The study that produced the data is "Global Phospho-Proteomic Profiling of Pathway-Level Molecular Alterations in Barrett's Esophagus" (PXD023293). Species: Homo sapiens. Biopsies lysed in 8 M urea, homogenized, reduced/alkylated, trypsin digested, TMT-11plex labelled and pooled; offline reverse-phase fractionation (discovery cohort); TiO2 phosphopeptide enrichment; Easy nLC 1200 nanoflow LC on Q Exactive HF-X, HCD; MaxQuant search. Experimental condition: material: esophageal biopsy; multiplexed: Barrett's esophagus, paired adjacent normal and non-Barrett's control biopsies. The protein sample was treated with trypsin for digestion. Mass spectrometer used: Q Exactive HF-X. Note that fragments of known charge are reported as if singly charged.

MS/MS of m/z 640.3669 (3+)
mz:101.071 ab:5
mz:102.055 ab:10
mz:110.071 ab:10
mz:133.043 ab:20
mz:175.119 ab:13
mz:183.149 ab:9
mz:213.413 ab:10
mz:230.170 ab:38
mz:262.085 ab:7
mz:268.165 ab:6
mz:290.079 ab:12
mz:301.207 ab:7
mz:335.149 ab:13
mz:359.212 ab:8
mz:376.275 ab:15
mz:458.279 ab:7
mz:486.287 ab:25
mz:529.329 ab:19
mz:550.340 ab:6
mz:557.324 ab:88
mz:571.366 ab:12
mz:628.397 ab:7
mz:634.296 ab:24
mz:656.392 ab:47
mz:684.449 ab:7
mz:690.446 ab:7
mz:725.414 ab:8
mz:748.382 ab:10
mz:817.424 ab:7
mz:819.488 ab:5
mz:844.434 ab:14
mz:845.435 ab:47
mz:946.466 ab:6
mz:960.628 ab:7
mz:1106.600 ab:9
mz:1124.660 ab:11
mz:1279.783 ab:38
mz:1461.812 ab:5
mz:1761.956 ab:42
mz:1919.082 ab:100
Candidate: [TMT6plex]-EVLLEASEETGK[TMT6plex]R
How sure: highly likely, 90%
Modified residues: a TMT 6/10/11-plex tag on the N-terminus and a TMT 6/10/11-plex tag on K12 | Molecular formula: C77[13C]8H145N19[15N]2O28 | Calculated mass: 1918.0777 Da | Precursor mass error: +0.6 ppm | Explained intensity: 30% | Cleavages seen: 8 of 12 | Source protein: Unconventional prefoldin RPB5 interactor 1 (URI1, O94763) | Precursor neutral mass: 1918.079 Da | Residues whose order the peaks leave open: A6-E8, T10-K12
Annotated peaks:
| m/z | ion |
|---|---|
| 1919.08 | p |
| 230.17 | cleaved tag |
| 175.12 | y1 |
| 571.37 | b3 |
| 102.06 | imm E |
| 1106.60 | y8 |
| 359.21 | b1 |
| 458.28 | b2 |
| 690.45 | y4 |
| 684.45 | b4 |
| 819.49 | y5 |
| 1461.81 | y11 |